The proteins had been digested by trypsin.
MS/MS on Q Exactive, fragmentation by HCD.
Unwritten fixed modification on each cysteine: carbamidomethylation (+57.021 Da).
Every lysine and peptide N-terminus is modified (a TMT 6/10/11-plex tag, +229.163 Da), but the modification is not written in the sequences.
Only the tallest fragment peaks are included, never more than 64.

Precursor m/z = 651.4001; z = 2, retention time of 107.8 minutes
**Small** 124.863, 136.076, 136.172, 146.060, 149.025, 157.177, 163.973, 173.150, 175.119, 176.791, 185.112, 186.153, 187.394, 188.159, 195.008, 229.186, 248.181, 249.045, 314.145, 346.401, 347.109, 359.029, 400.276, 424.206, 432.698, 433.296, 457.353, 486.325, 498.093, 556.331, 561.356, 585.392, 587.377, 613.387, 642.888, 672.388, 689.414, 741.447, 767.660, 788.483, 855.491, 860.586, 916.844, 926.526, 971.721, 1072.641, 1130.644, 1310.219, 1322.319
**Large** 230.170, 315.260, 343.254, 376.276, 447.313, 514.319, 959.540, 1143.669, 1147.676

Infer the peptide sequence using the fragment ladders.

The uncharged mass of the precursor at m/z 651.4001 (2+) is 1300.786 Da.

y ions, from the C-terminus, starting at water plus a proton (19.018):
y1 376.276: +357.258 = K(+229.16)
y2 447.313: +71.037 = A
y3 561.356: +114.043 = N
y4 689.414: +128.058 = Q
y5 788.483: +99.069 = V
y7 959.540: +171.057 = a gap, perhaps G + N
End of the y ladder to MH+: 342.25 = L/I with the terminal +229.16

b-ion ladder, read starting at the N-terminus, from a single proton (1.007):
b1 343.254: +342.247 = L/I with the terminal +229.16
b2 400.276: +57.022 = G
b3 514.319: +114.043 = N
b4 613.387: +99.068 = V
b5 741.447: +128.060 = Q
b6 855.491: +114.044 = N
b7 926.526: +71.035 = A
How far from the last b ion to MH+ minus water? 357.26 = K(+229.16)

Matched to LGNVQNAK, 1300.787 Da calc. The mass differences alone cannot distinguish L from I.

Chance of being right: 99%
Fragment assignments: {"376.276": "y1", "447.313": "y2", "561.356": "y3", "689.414": "y4", "788.483": "y5", "959.540": "y7", "343.254": "b1", "400.276": "b2", "514.319": "b3", "613.387": "b4", "741.447": "b5", "855.491": "b6", "926.526": "b7", "672.388": "y4-NH3", "315.260": "a1", "486.325": "a3", "585.392": "a4", "642.888": "precursor-NH3++", "314.145": "int. QNA", "230.170": "whole tag"}